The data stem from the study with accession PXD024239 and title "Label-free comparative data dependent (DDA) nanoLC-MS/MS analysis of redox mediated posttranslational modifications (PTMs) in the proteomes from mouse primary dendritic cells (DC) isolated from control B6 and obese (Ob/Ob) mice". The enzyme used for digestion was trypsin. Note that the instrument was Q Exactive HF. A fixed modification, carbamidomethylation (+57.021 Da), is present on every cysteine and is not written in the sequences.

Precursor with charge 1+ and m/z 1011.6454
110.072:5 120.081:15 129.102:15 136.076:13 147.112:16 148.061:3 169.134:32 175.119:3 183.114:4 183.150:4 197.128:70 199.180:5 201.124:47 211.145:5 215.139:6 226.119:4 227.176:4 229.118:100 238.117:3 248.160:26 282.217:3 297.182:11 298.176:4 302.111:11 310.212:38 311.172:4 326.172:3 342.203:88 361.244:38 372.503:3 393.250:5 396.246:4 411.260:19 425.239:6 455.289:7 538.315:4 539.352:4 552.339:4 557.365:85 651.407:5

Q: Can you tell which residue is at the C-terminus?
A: Lysine, K.

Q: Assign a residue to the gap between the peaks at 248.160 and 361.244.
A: Taking the difference yields 113.084, in agreement with leucine or isoleucine (L/I), residue mass 113.084.

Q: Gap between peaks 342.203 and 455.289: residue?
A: They sit 113.086 apart, and that matches leucine or isoleucine (L/I) (residue mass 113.084).

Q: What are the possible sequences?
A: DILLPVITK
Assignment confidence: 0.99
Other contenders: n/a

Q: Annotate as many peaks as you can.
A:
147.112: y1
248.160: y2
361.244: y3
557.365: y5
229.118: b2
342.203: b3
455.289: b4
552.339: b5
651.407: b6
129.102: y1-H2O
539.352: y5-H2O
201.124: a2
169.134: internal PV-CO
183.150: internal LP-CO
197.128: internal PV
199.180: internal IL-CO
211.145: internal LP
215.139: internal IT
227.176: internal IL
310.212: internal LPV
411.260: internal PVIT

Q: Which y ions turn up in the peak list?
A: y1, y2, y3 and y5.

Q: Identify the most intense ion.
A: The peak at m/z 229.118 comes from b2, that is, the first 2 residues (DI), charge 1+.

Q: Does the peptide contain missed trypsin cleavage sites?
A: Missed sites: 0.